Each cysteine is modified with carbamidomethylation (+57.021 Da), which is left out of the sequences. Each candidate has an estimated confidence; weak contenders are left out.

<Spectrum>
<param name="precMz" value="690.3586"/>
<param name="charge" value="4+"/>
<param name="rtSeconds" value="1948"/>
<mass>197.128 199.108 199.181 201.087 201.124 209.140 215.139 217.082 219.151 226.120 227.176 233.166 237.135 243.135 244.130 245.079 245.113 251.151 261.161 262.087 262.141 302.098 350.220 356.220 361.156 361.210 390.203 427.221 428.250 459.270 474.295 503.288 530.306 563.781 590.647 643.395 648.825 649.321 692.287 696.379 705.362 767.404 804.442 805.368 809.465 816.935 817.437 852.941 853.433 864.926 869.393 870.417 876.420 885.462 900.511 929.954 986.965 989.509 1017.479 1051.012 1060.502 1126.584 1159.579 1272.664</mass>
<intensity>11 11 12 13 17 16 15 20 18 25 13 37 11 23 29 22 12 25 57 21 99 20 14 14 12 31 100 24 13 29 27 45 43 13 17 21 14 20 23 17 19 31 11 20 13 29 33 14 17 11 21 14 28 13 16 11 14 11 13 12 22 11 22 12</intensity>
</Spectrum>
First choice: ALKDEGFDIHVFDRNTPLTDIVDK
P(correct): 0.90
Modifications: none
Chemical formula: C123H192N32O40
Monoisotopic mass: 2757.3974 Da
Precursor mass error: +2.9 ppm
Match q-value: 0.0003
From protein: ATP-citrate lyase, beta subunit (aclB, A0A0K2G827)
Taxon: Nitrospira moscoviensis
Precursor neutral mass: 2757.405 Da
Stretches of unproven order: A1-D4, E5-D8, F12-T16, P17-D20, D23-K24
Fragment assignments:
- 244.130: y2-H2O
- 245.113: y2-NH3
- 262.141: y2
- 302.098: internal DEG
- 350.220: internal IHV
- 361.210: y3
- 427.221: internal PLTD
- 428.250: b4
- 474.295: y4
- 563.781: b10++
- 590.647: y15+++
- 767.404: y13++
- 816.935: y14++
- 817.437: y14++ M+1
- 870.417: b15-H2O++
- 876.420: b8
- 885.462: y15++
- 900.511: y8
- 929.954: b16++
- 989.509: b9

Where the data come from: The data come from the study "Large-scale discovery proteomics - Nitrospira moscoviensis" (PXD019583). Sample: Nitrospira moscoviensis. Sample details: strain: M-1; genome: NZ_CP011801.1; material: cells; medium: NOB mineral salts medium with nitrite; setting: membrane bioreactor, steady state; extract: membrane protein fraction (DDM solubilised). The sample was digested using trypsin. MS used: Q Exactive.